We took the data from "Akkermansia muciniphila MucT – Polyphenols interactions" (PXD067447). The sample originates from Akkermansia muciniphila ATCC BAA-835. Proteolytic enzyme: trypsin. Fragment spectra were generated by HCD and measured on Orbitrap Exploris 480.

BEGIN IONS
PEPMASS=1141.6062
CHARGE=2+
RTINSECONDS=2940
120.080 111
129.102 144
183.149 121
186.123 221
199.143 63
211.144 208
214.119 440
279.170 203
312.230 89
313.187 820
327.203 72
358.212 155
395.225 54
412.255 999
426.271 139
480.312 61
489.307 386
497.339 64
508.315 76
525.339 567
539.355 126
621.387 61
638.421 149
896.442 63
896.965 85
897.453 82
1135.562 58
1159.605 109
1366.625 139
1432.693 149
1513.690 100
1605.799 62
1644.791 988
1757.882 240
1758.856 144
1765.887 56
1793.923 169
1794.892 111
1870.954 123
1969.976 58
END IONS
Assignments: 279.170 y2, 489.307 y4, 1159.605 y9, 1644.791 y14, 1757.882 y15, 1870.954 y16, 214.119 b2, 313.187 b3, 412.255 b4, 525.339 b5, 638.421 b6, 897.453 b16^2, 395.225 b4-17, 508.315 b5-17, 186.123 a2, 183.149 internal-LP-28, 199.143 internal-VV, 211.144 internal-LP, 312.230 internal-VVI, 358.212 internal-PLF, 120.080 immonium F
Call: NVVVILPDSADRYYSTPLFI (confident)
PTMs: none | Mass error: -0.7 ppm | Matched intensity: 77% | Protein: cysteine synthase (Amuc_1301, B2URP0) | Protein positions: 290-309 | Measured neutral mass: 2281.198 Da | Stretches of unproven order: N1-V2, P7-D11, R12-T16, P17-L18, F19-I20